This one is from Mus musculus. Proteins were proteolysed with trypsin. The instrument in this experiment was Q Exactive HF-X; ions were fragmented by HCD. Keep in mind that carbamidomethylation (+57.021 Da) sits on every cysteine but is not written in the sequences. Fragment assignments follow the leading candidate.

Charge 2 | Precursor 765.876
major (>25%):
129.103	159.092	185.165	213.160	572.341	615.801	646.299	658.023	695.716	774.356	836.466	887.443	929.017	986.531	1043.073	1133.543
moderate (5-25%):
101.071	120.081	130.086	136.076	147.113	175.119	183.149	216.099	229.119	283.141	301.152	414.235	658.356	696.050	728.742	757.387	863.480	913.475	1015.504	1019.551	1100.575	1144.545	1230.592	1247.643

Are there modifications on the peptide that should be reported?
Modifications to report: none.

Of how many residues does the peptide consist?
Number of residues: 12.

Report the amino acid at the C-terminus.
Arginine, written R.

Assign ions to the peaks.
{"y1": 175.119, "y5": 646.299, "y6": 774.356, "y7": 887.443, "y8": 1015.504, "y9": 1144.545, "b6": 757.387, "imm. Q": 101.071, "imm. W": 159.092}

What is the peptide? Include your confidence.
LSWEQLQPCVDR [99%]

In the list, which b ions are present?
b6.

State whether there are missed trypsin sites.
The peptide contains none.

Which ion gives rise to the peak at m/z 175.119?
m/z: 175.119 | Ion: y1 | Description: the last residue (R), charge 1+